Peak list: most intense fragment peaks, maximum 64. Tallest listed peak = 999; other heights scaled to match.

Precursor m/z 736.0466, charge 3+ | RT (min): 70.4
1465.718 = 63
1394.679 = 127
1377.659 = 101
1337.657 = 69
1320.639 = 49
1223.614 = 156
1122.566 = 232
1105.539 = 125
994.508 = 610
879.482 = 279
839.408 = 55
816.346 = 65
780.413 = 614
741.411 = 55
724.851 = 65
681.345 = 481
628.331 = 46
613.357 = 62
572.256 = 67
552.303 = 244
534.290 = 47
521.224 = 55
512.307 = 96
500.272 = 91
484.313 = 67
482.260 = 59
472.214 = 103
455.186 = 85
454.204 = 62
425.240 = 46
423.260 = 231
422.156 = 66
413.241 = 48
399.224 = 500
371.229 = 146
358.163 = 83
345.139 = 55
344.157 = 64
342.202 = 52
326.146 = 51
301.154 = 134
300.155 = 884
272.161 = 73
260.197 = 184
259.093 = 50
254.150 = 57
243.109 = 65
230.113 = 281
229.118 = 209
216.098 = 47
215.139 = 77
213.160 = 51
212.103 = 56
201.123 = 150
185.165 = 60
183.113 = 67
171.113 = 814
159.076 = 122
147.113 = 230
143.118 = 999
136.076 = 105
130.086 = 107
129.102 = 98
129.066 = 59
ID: GIEVITGAAGNTQDVVEEYLK, high
Mods: none
Molecular formula: C96H156N24O35
Theoretical neutral mass: 2205.1165 Da
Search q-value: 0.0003
Fragment matches: 129.066 int(GA), 129.102 y1-H2O, 130.086 y1-NH3, 136.076 Y immonium, 143.118 a2, 147.113 y1, 159.076 int(TG), 171.113 b2, 185.165 int(VI-CO), 201.123 int(EV-CO), 212.103 int(TQ-H2O), 213.160 int(VI), 215.139 int(IT), 216.098 int(NT), 229.118 int(EV), 230.113 int(TQ), 243.109 int(AGN), 259.093 int(EE), 260.197 y2, 272.161 a3, 300.155 b3, 326.146 int(NTQ-H2O), 342.202 int(IEV), 344.157 int(NTQ), 345.139 int(TQD), 358.163 int(VEE), 371.229 a4, 399.224 b4, 422.156 int(EEY), 423.260 y3, 484.313 a5, 512.307 b5, 521.224 int(VEEY), 534.290 y4-H2O, 552.303 y4, 613.357 b6, 681.345 y5, 724.851 y13-NH3(2+), 741.411 b8, 780.413 y6, 839.408 y16-NH3(2+), 879.482 y7, 994.508 y8, 1105.539 y9-NH3, 1122.566 y9, 1223.614 y10, 1320.639 y11-NH3, 1337.657 y11, 1377.659 y12-NH3, 1394.679 y12, 1465.718 y13

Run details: The proteins had been digested by trypsin. Spectra were acquired by HCD fragmentation; the instrument was Orbitrap Exploris 480.